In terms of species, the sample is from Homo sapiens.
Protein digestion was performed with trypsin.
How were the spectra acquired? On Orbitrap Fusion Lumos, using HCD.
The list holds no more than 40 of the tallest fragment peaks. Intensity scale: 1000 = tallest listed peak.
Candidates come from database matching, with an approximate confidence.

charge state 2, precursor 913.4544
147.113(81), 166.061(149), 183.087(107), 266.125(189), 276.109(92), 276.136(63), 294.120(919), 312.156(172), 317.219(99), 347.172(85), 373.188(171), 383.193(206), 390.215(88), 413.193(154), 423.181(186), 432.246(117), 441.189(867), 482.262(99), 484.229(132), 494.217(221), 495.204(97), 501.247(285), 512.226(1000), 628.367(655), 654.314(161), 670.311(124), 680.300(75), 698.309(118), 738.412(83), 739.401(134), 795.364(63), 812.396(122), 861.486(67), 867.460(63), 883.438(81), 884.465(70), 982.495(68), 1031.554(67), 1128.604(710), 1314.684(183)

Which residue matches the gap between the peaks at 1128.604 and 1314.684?
That is a gap of 186.080, so it matches tryptophan (W) (residue mass 186.079).

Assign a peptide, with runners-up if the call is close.
[+27.9949]-HQFAWPFQQPVDAVK
Probability correct: 90%
Lower-ranked matches: none in contention

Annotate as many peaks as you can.
* 512.226 = b4
* 294.120 = b2
* 441.189 = b3
* 1128.604 = y10
* 628.367 = y6
* 501.247 = internal PFQQ
* 494.217 = b4-H2O
* 383.193 = internal PVDA
* 266.125 = a2
* 423.181 = b3-H2O
* 1314.684 = y11
* 312.156 = internal PVD
* 373.188 = internal PFQ
* 413.193 = a3
* 166.061 = b1
* 739.401 = y7-NH3
* 484.229 = a4
* 670.311 = a5
* 698.309 = b5
* 432.246 = y4
* 482.262 = internal PVDAV
* 317.219 = y3
* 495.204 = b4-NH3
* 276.109 = b2-H2O
* 347.172 = internal QFA
* 738.412 = y7-H2O
* 147.113 = y1
* 680.300 = b5-H2O
* 1031.554 = y9
* 276.136 = internal QF
* 795.364 = b6
* 867.460 = y8-NH3

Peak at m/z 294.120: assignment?
Assignment for m/z 294.120: b2, i.e. the first 2 residues (HQ), charge 1+.

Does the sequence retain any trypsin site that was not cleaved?
No.

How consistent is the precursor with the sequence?
The theoretical value, m/z 913.4547, yields a relative error of -0.3 ppm.